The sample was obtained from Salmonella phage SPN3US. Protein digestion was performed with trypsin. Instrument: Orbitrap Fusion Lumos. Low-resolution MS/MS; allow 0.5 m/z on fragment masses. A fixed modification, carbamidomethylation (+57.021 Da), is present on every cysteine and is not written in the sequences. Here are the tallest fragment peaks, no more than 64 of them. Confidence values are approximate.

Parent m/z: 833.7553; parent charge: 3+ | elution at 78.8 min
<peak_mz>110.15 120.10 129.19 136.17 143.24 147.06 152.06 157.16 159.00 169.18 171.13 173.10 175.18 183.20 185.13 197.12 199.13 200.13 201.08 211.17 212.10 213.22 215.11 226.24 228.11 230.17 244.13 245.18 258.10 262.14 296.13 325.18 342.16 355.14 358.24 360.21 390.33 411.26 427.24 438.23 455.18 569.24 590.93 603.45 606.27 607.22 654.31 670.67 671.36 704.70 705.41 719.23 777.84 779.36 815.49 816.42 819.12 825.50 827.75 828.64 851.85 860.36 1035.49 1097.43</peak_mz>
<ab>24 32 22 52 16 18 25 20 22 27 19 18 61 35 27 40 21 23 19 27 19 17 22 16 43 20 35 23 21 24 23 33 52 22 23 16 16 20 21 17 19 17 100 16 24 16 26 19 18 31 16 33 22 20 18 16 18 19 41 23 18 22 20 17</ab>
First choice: INNLPLNPM(+15.99)IEQATNTLSESQR
Match confidence: 90%
Lower-ranked matches: none in contention
PTMs: oxidation on M9 | Explained intensity: 29% | Bond coverage: 9 of 21 | Stretches of unproven order: I1-N2, P5-N7, P8-A13, T14-T16, S18-S20
Fragment matches: 175.18 (y1) | 342.16 (b3) | 228.11 (b2) | 827.75 (parent-H2O^3) | 719.23 (y6) | 325.18 (b3-NH3) | 152.06 (y2^2) | 606.27 (y5) | 200.13 (a2) | 427.24 (a4) | 779.36 (b7) | 1035.49 (y9) | 455.18 (b4) | 438.23 (b4-NH3) | 390.33 (y3 or b7^2) | 360.21 (y6^2)